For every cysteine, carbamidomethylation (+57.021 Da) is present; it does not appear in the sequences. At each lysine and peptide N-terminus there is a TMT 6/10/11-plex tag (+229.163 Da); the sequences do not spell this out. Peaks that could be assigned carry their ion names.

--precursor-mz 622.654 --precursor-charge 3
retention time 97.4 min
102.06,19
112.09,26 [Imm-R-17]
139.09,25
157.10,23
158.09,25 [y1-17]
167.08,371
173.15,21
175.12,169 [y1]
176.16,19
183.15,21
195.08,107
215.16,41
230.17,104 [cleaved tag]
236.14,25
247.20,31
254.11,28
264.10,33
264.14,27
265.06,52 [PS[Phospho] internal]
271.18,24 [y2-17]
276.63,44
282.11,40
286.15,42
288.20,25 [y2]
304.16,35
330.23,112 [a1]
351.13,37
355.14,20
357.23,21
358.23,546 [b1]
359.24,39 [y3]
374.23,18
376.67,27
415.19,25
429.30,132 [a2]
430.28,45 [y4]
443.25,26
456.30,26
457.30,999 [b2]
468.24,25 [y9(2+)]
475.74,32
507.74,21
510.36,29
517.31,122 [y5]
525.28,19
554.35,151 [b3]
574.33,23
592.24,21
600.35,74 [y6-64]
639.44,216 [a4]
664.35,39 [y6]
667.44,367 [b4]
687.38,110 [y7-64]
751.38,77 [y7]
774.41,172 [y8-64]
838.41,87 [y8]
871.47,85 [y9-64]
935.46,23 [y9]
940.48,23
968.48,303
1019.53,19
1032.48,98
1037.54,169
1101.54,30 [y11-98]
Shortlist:
1. QVPLPS[Phospho]PSSM[Oxidation]SAALR: 99%
Chemical formula: C74[13C]4H134N20[15N]O27PS | Bonds covered: 13 of 14 | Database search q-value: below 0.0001 | Taxon: Mus musculus | Neutral mass: 1864.940 Da | Order not fixed by the main ion series: P5-S6

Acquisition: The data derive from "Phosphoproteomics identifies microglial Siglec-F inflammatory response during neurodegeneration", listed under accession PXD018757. Taxon: Mus musculus. The sample: method: TMT labelled, phosphopeptide enrichment, LC-MS/MS. For digestion, trypsin was used. Dissociation method: HCD.